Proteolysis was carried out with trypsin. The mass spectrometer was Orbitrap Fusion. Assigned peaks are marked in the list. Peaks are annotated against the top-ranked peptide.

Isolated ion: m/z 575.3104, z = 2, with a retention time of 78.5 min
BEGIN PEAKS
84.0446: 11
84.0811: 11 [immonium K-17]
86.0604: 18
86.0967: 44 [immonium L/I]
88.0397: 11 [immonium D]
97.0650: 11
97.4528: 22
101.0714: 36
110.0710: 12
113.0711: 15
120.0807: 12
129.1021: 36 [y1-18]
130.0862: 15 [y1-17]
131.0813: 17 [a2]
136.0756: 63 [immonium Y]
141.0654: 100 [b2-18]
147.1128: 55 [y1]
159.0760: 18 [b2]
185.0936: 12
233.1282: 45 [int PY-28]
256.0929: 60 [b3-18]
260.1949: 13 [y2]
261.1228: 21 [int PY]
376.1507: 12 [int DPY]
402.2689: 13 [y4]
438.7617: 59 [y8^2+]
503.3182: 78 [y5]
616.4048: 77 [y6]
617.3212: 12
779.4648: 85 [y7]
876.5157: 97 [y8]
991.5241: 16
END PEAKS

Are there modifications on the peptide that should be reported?
No.

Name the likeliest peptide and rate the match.
GTDPYLTAALK (near certain, 99%)

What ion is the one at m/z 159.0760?
m/z 159.0760 = b2; the first 2 residues (GT), charge 1+.